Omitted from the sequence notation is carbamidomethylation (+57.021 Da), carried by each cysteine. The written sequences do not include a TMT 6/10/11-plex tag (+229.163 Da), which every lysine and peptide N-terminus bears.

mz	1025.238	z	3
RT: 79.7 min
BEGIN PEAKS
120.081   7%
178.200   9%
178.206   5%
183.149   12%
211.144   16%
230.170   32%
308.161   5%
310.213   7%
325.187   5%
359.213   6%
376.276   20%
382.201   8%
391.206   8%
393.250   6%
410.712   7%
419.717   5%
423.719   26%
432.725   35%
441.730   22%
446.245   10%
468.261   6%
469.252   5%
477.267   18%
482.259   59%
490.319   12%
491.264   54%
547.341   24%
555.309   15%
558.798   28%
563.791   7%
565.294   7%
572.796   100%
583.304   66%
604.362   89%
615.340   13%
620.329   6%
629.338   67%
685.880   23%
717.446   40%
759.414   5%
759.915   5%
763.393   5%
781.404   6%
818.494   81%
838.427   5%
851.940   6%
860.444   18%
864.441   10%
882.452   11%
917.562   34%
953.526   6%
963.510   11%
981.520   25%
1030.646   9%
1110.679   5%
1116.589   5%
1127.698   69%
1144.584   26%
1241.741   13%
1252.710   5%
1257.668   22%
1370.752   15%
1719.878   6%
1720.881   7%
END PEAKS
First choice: ESHPTTVYLLFSDLNPLVTLGGNK 99%
Modified residues: only the fixed ones
Formula: C135[13C]8H227N31[15N]2O41
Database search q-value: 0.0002
Source protein: NAD-capped RNA hydrolase NUDT12 (Nudt12, Q9DCN1)
Protein positions: 143-166
Precursor neutral mass: 3072.692 Da
Residues whose order the peaks leave open: P4-T5, S12-D13
Peak labels: 572.796 is b8 2+, 604.362 is y4, 818.494 is y6, 1127.698 is y9, 629.338 is b9 2+, 583.304 is b3, 482.259 is b7-H2O 2+, 491.264 is b7 2+, 717.446 is y5, 432.725 is b6-H2O 2+, 917.562 is y7, 230.170 is whole tag, 1144.584 is b8, 981.520 is b7, 547.341 is y3, 685.880 is b10 2+, 441.730 is b6 2+, 1257.668 is b9, 376.276 is y1, 860.444 is b13 2+, 211.144 is internal-PL, 1370.752 is b10, 555.309 is a3, 1241.741 is y10, 183.149 is internal-PL-CO, 490.319 is y2, 963.510 is b7-H2O, 882.452 is b6, 446.245 is b2, 864.441 is b6-H2O, 1030.646 is y8, 391.206 is b5 2+, 382.201 is b5-H2O 2+, 1720.881 is b13 iso1, 563.791 is b8-H2O 2+, 310.213 is internal-PLV, 565.294 is b3-H2O, 120.081 is imm. F, 953.526 is a7, 359.213 is b1, 781.404 is b5, 1719.878 is b13, 620.329 is b9-H2O 2+, 763.393 is b5-H2O, 759.915 is b11 2+ iso1, 759.414 is b11 2+, 1116.589 is a8, 325.187 is internal-LNP, 1110.679 is y9-NH3

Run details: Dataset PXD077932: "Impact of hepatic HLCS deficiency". The sample was prepared from Mus musculus. Experimental condition: run type: fraction series; material: liver; genotype: Hlcs floxed; time: 24 h fasted; tmt mix: eGFP-injected control and iCre-injected Hlcs liver knockout; fraction: 12. Enzyme: trypsin. MS/MS on Orbitrap Fusion Lumos, fragmentation by HCD.